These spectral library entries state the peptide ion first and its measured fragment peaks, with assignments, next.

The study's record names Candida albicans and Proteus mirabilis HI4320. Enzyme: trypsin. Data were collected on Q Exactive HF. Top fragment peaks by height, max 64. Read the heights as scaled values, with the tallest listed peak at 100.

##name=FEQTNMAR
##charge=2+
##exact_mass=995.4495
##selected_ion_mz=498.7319
#mz	I	label
120.081	85	imm F
129.066	4
129.102	9
130.086	5
130.097	3
131.118	4
136.076	7
147.113	6
156.113	3
157.109	5	y(1)-H2O
158.092	10	y(1)-NH3
175.119	100	y(1)
183.149	23
186.091	9
195.076	2
211.144	36
212.103	3	int QT-H2O
216.098	7	int TN
228.171	5
229.129	4	y(2)-NH3
230.114	2	int QT
236.139	2
240.098	4
246.156	8	y(2)
249.123	26	a(2)
254.150	3
255.148	2
271.177	15
277.119	5	b(2)
288.202	4
298.189	2
306.217	3
310.177	3
324.228	6
325.224	8
327.129	4
341.255	4
360.172	3	y(3)-NH3
368.230	48
377.197	6	y(3)
382.171	2
383.242	2
384.260	4
385.256	12
436.291	4
438.308	5
458.174	2
463.303	2
464.291	5
474.215	4	y(4)-NH3
480.328	10
481.236	2
481.315	43
491.239	10	y(4)
548.264	2
592.287	21	y(5)
611.344	3
702.329	4	y(6)-H2O
703.323	10	y(6)-NH3
704.313	2
720.345	26	y(6)
754.427	3
831.383	3	y(7)-H2O
849.387	9	y(7)
$$$$
Confidence in the match: high, 99%

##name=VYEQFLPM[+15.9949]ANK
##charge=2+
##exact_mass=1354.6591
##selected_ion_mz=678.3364
#mz	I	label
120.081	28	imm F
126.276	4
129.066	7
129.102	35	y(1)-H2O
130.086	13	y(1)-NH3
131.119	5
136.076	100	imm Y
141.102	5
147.077	6
147.113	14	y(1)
153.735	4
173.129	10
175.119	16
181.097	6
185.092	7
196.325	4
201.123	6
212.356	5
212.726	5
213.087	12
226.120	5
233.131	4
233.164	7
235.119	9
235.144	44	a(2)
240.098	13	int EQ-H2O
245.095	11	int PM[+15.9949]
258.109	6	int EQ
261.126	6
261.158	13	y(2)
262.152	5
263.138	16	b(2)
270.109	16
270.143	8
293.113	7	int YE
302.834	6
316.132	6	int PM[+15.9949]A
332.197	7	y(3)
341.182	9
371.237	6
377.224	5
381.224	14
410.612	5
412.943	5
421.172	7	int YEQ
430.231	4
438.229	4
503.204	5	b(4)-NH3
512.283	40	y(5)-CH4SO
551.297	5
576.281	42	y(5)
625.367	7	y(6)-CH4SO
650.433	20
676.361	9
689.357	6	y(6)
763.444	8
823.429	11
1004.584	10
1094.543	9
$$$$
Confidence in the match: high, 99%

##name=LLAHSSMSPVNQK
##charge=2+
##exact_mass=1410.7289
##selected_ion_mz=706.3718
#mz	I	label
129.102	60	y(1)-H2O
130.087	28	y(1)-NH3
132.077	28
147.113	43	y(1)
166.061	13
169.133	30	int PV-CO
178.133	37
181.108	60	int AH-CO
185.164	21
192.076	23
197.128	15	int PV
199.180	88	a(2)
206.128	13
207.087	12	int HS-H2O
209.103	100	int AH
213.159	14
225.098	45	int HS
226.081	22
227.175	67	b(2)
240.134	16
243.108	36	int NQ
246.156	19
257.161	35	y(2)-H2O
258.144	93	y(2)-NH3
275.170	34	y(2)
291.216	18
296.135	36	int AHS
311.171	38	int PVN
322.187	18	int LAH
327.165	13
337.150	23
350.181	13
354.175	23
355.160	44
372.187	58	y(3)-NH3
389.214	91	y(3)
390.212	12
398.204	11	int SPVN
407.277	46	a(4)
435.270	38	b(4)
439.229	17	int PVNQ
512.191	22
522.304	27	b(5)
530.200	18
568.310	28	y(5)-NH3
583.228	12
585.335	95	y(5)
591.322	16	b(6)-H2O
601.238	13
609.332	16	b(6)
655.337	13	y(6)-NH3
664.373	11
672.361	37	y(6)
722.362	12	b(7)-H2O
726.324	19
740.374	14	b(7)
803.404	12	y(7)
809.393	48	b(8)-H2O
827.406	51	b(8)
890.440	38	y(8)
960.446	22	y(9)-NH3
977.471	67	y(9)
1114.520	12	y(10)
1198.579	15
$$$$
Confidence in the match: high, 99%